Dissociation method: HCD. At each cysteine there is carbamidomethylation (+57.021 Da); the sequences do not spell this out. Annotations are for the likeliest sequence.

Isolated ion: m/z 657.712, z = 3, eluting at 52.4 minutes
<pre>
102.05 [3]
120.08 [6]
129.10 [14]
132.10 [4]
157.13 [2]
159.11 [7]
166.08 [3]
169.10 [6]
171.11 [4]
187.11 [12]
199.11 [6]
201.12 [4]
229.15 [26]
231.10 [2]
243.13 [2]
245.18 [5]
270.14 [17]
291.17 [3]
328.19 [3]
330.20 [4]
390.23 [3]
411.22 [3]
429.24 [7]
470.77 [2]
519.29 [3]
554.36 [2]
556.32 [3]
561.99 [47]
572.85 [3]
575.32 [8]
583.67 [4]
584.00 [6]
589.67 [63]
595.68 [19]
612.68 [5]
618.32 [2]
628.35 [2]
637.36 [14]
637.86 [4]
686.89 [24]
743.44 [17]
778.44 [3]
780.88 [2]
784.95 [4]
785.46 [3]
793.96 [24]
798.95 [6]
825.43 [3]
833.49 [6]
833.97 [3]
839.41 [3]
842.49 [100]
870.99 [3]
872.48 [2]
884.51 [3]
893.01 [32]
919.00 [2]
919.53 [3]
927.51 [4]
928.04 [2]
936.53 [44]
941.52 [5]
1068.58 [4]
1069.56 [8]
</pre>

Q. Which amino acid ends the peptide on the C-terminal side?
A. That is lysine (K).

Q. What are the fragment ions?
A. 102.05: imm. E; 129.10: y1-H2O; 159.11: a2; 169.10: b2-H2O; 171.11: internal LG; 187.11: b2; 199.11: internal TP; 270.14: b3-H2O; 291.17: y3; 328.19: internal VEV; 390.23: y4; 561.99: y16(3+); 572.85: y11(2+); 595.68: y17(3+); 628.35: y12-H2O(2+); 637.36: y12(2+); 686.89: y13(2+); 743.44: y14(2+); 784.95: y15-H2O(2+); 793.96: y15(2+); 833.49: y16-H2O(2+); 833.97: y16-NH3(2+); 842.49: y16(2+); 893.01: y17(2+); 927.51: y18-H2O(2+); 936.53: y18(2+)

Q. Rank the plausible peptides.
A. VSTPTLVEVSRNLGKVGSK
Confidence: almost certain